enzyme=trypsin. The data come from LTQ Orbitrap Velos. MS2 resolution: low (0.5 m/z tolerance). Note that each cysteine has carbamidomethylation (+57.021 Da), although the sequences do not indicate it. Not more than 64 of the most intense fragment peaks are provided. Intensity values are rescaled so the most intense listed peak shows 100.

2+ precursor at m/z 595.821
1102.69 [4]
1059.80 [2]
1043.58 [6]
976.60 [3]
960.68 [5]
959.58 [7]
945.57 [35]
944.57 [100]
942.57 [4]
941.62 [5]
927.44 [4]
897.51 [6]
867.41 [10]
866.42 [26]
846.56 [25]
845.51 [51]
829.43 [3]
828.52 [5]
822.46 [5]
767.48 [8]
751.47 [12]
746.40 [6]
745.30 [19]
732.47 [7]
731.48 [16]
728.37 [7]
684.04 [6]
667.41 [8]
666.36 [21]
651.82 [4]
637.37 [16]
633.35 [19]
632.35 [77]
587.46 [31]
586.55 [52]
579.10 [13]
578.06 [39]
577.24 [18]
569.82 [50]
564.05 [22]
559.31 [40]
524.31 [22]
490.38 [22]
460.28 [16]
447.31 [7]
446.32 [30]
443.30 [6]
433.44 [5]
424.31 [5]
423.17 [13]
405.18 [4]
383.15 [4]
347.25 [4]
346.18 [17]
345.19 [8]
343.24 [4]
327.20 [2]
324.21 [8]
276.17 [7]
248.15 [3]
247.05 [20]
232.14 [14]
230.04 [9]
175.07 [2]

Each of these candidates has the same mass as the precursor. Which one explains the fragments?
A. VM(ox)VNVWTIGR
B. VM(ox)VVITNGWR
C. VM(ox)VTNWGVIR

Best fit: A
Number of matched b and y ions: 15 for A, 8 for B and 7 for C.

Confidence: 0.99
Annotation:
m/z 175.07: y1
m/z 232.14: y2
m/z 247.05: b2
m/z 327.20: y3-H2O
m/z 345.19: y3
m/z 346.18: b3
m/z 423.17: y7++
m/z 443.30: b4-NH3
m/z 446.32: y4
m/z 447.31: y4 isotope
m/z 460.28: b4
m/z 559.31: b5
m/z 586.55: precursor-H2O++
m/z 632.35: y5
m/z 633.35: y5 isotope
m/z 728.37: b6-NH3
m/z 731.48: y6
m/z 732.47: y6 isotope
m/z 745.30: b6
m/z 746.40: b6 isotope
m/z 845.51: y7
m/z 846.56: y7 isotope
m/z 927.44: y8-NH3
m/z 941.62: b8-H2O
m/z 944.57: y8
m/z 945.57: y8 isotope
m/z 959.58: b8
m/z 960.68: b8 isotope